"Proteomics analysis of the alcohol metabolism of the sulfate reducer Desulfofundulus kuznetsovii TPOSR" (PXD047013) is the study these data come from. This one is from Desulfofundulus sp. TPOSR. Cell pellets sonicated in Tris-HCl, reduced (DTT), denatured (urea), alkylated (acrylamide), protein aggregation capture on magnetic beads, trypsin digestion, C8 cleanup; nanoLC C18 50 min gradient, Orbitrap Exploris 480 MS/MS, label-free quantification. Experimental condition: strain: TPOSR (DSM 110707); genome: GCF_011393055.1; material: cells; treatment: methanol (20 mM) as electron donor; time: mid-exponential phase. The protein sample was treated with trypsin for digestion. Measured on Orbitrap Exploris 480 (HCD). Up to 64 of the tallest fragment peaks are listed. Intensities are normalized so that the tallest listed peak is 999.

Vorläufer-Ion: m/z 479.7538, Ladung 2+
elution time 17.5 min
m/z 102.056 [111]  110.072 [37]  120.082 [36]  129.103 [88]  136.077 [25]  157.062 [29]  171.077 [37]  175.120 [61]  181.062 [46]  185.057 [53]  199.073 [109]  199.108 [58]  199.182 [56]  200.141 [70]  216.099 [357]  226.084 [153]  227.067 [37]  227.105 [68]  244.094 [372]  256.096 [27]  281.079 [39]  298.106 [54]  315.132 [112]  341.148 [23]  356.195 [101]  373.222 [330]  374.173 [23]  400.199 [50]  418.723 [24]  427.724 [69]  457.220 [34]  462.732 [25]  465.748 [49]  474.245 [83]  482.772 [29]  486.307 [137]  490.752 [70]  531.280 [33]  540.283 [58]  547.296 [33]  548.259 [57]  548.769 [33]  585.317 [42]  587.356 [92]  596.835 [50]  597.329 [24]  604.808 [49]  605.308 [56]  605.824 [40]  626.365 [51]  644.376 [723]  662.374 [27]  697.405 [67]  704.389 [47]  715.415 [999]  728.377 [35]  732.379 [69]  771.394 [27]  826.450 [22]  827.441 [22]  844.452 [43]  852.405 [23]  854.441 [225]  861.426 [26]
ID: NEAGTLPTR
Estimated confidence: near certain, 99%
Mods: none; Formula: C39H67N13O15; Calculated mass: 957.4880 Da; Mass error: +5.3 ppm; Explained intensity: 64%; Backbone bonds with an ion: 7 of 8; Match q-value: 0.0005; From protein: Aldehyde ferredoxin oxidoreductase (GFC01_00320, A0A6N7IN37); Residues the ladder does not order: P7-T8
Fragment annotation:
imm. E	102.056
y1	175.120
internal PT	199.108
a2	216.099
b2-H2O	226.084
b2-NH3	227.067
b2	244.094
b3-NH3	298.106
b3	315.132
y3-NH3	356.195
y3	373.222
y4	486.307
y5	587.356
y6-H2O	626.365
y6	644.376
y7-H2O	697.405
y7	715.415
y8-H2O	826.450
y8	844.452